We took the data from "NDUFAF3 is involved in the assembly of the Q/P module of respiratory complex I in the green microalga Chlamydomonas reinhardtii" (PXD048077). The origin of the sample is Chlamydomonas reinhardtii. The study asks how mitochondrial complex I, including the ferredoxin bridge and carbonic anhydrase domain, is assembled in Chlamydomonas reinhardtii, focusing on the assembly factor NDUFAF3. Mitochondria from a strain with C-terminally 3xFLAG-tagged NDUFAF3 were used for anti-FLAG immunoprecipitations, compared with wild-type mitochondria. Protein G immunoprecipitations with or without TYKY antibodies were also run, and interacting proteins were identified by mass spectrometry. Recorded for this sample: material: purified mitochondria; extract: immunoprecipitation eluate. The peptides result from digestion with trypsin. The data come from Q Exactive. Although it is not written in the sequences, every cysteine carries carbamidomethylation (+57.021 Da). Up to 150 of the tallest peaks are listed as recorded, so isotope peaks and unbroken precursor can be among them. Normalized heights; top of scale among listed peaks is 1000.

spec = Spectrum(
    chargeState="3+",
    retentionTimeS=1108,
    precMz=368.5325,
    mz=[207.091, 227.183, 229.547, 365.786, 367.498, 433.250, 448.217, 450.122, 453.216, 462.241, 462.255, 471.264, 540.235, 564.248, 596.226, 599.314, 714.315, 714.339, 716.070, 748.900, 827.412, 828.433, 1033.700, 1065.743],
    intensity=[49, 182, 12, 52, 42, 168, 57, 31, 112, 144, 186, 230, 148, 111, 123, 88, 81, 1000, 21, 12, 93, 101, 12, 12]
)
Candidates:
1. YLIN(deam)HVSEK (prob. 95%)
Modified residues: deamidation on N4
Mass error: +8.9 ppm
Share of listed intensity explained: 50%
Backbone bonds with an ion: 4 of 8
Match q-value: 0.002
Protein's organism: Chlamydomonas reinhardtii
Neutral mass: 1102.576 Da
Residues whose order the peaks leave open: Y1-I3, V6-S7, E8-K9
Interpreted peaks: [(714.339, "y6"), (462.255, "y4"), (462.241, "y8-NH3²⁺"), (828.433, "b7"), (599.314, "y5")]